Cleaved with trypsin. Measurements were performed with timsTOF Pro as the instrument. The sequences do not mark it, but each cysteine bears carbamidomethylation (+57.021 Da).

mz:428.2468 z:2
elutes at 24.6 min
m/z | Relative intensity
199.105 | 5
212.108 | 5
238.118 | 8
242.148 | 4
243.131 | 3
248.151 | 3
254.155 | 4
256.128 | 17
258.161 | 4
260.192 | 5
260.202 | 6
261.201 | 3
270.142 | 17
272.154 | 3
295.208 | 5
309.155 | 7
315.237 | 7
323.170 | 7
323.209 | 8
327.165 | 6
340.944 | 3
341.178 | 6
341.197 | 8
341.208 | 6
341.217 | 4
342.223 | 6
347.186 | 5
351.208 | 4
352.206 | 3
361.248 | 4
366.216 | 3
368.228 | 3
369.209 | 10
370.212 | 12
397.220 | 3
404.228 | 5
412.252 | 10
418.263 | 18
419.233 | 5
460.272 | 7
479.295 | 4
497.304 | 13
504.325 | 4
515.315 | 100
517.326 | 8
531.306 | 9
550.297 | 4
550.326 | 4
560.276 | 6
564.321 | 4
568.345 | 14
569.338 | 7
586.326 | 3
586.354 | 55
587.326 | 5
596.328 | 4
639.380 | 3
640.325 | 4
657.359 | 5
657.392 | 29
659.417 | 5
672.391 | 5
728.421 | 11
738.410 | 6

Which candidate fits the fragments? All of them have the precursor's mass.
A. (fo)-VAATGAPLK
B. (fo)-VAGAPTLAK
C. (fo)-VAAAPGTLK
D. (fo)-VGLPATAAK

C - (fo)-VAAAPGTLK.

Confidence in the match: probable, 90%
Peak annotations: 199.105 b2; 238.118 int(PGT-H2O); 242.148 a3; 256.128 int(PGT); 258.161 y5^2; 260.192 y2; 270.142 b3; 323.170 b4-H2O; 327.165 int(APGT); 341.178 b4; 361.248 y3; 369.209 int(PGTL); 418.263 y4; 419.233 precursor-H2O^2; 497.304 y5-H2O; 515.315 y5; 568.345 y6-H2O; 569.338 y6-NH3; 586.354 y6; 639.380 y7-H2O; 657.392 y7; 728.421 y8